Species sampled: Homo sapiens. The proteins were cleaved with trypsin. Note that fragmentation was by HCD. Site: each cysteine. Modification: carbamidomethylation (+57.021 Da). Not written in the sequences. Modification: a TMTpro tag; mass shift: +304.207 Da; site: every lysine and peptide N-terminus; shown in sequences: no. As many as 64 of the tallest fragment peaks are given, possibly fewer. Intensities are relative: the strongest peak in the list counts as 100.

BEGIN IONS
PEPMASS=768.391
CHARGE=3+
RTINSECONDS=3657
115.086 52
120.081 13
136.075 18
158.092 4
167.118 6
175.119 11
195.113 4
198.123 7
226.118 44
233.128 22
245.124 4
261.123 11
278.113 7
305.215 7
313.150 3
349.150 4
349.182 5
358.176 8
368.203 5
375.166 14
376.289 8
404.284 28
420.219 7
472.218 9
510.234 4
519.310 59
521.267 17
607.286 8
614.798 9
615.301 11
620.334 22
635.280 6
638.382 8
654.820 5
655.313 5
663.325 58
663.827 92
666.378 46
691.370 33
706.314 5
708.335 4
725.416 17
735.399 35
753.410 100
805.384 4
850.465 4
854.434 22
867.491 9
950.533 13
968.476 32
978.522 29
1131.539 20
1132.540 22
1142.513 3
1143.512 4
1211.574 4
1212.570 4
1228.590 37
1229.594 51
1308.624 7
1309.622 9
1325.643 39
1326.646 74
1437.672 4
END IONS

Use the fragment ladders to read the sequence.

For the precursor at m/z 768.391 in charge state 3+, the neutral mass is 2302.151 Da.

Reading the y ions from the C-terminus, with water plus a proton (19.018) as the start:
y1 175.119: +156.101 = R
y3 349.182: +174.063 = a gap consistent with S + S
y4 420.219: +71.037 = A
y5 521.267: +101.048 = T
y6 620.334: +99.067 = V
y7 691.370: +71.036 = A
y8 854.434: +163.064 = Y
y9 968.476: +114.042 = N
y10 1131.539: +163.063 = Y
y11 1228.590: +97.051 = P
y12 1325.643: +97.053 = P
What is left from the last y ion to MH+: 977.52 = a gap that this step does not resolve

The b-ion series, read from the N-terminus, with a start of 1.007 (one proton):
b1 404.284: +403.277 = V with the terminal +304.21
b2 519.310: +115.026 = D
b3 666.378: +147.068 = F
b4 753.410: +87.032 = S
b5 850.465: +97.055 = P
b6 978.522: +128.057 = Q

Result: VDFSPQPPYNYAVTA<gap 174.063>R, incomplete where a mass is shown.

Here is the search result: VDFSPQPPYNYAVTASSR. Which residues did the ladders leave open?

174.063 = SS (calculated 174.064)
Calculated mass 2302.155 Da; observed 2302.151 Da.

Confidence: 99%
Fragment annotation: Imm-F 120.081 | Imm-Y 136.075 | y1-NH3 158.092 | int(PP-CO) 167.118 | y1 175.119 | int(PP) 195.113 | int(PQ-CO) 198.123 | int(PQ) 226.118 | int(PY-CO) 233.128 | y2-NH3 245.124 | int(PY) 261.123 | int(YN) 278.113 | cleaved tag 305.215 | int(SPQ) 313.150 | int(NYA) 349.150 | y3 349.182 | int(PPY) 358.176 | int(PYN) 375.166 | a1 376.289 | b1 404.284 | y4 420.219 | int(PPYN) 472.218 | b2 519.310 | y5 521.267 | y11++ 614.798 | y11++ M+1 615.301 | y6 620.334 | int(PPYNY) 635.280 | a3 638.382 | y12++ 663.325 | y12++ M+1 663.827 | b3 666.378 | y7 691.370 | int(PPYNYA) 706.314 | int(PYNYAV) 708.335 | a4 725.416 | b4-H2O 735.399 | b4 753.410 | b5 850.465 | y8 854.434 | y9 968.476 | b6 978.522 | y10 1131.539 | y10 M+1 1132.540 | y11-NH3 1211.574 | y11-NH3 M+1 1212.570 | y11 1228.590 | y11 M+1 1229.594 | y12-NH3 1308.624 | y12-NH3 M+1 1309.622 | y12 1325.643